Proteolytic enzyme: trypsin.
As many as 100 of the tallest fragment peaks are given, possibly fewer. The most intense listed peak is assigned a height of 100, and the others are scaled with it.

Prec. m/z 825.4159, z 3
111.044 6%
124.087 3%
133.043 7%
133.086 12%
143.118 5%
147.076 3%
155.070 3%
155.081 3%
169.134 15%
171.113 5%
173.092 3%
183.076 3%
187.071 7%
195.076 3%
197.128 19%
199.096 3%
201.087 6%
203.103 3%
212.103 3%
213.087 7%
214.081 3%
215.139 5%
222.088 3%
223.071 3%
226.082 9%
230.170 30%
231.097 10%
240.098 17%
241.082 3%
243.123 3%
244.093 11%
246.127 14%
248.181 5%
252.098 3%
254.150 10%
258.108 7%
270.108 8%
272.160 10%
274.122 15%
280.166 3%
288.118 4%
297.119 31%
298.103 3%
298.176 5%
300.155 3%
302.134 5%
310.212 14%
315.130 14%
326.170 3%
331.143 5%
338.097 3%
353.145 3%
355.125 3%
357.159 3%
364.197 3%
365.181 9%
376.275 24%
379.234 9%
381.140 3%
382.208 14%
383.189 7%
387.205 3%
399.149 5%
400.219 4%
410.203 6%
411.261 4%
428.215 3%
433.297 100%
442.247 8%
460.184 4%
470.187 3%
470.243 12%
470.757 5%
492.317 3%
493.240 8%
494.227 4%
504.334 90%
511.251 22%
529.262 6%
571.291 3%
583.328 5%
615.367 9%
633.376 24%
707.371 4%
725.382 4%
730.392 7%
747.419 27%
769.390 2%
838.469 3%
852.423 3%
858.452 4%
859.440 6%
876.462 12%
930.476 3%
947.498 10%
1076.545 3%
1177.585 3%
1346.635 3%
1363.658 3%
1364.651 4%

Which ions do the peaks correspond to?
imm. C(cam) at 133.043, internal GL-CO at 143.118, internal PV-CO at 169.134, internal GL at 171.113, internal EA-CO at 173.092, internal EA-H2O at 183.076, internal GE at 187.071, internal PV at 197.128, internal EA at 201.087, internal ET-CO at 203.103, internal ET-H2O at 213.087, internal LT at 215.139, internal EN-H2O at 226.082, cleaved tag at 230.170, internal ET at 231.097, b2-H2O at 240.098, b2-NH3 at 241.082, internal EN at 244.093, internal LC(cam)-CO at 246.127, internal GLT-H2O at 254.150, b2 at 258.108, internal GET-H2O at 270.108, internal GLT at 272.160, internal LC(cam) at 274.122, internal TPV-H2O at 280.166, internal GET at 288.118, b3-H2O at 297.119, b3-NH3 at 298.103, internal TPV at 298.176, internal IGE at 300.155, internal TEA at 302.134, internal PVL at 310.212, b3 at 315.130, internal C(cam)IG at 331.143, y1 at 376.275, internal LC(cam)I at 387.205, a4 at 400.219, b4-H2O at 410.203, internal LTPV at 411.261, b4 at 428.215, y2 at 433.297, internal C(cam)IGE at 460.184, internal PVLC(cam) at 470.243, y3 at 504.334, b5-H2O at 511.251, b5 at 529.262, internal PVLC(cam)I at 583.328, y4-H2O at 615.367, y4 at 633.376, b7-H2O at 707.371, b7 at 725.382, y5-NH3 at 730.392, y5 at 747.419, b8 at 838.469, y6-H2O at 858.452, y6-NH3 at 859.440, y6 at 876.462, y7-NH3 at 930.476, y7 at 947.498, y8 at 1076.545, y9 at 1177.585, y11-NH3 at 1346.635, y11 at 1363.658, y11 13C at 1364.651

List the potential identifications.
EQGLTPVLC(cam)IGETEAENEAGK(tmt)
Confidence: confident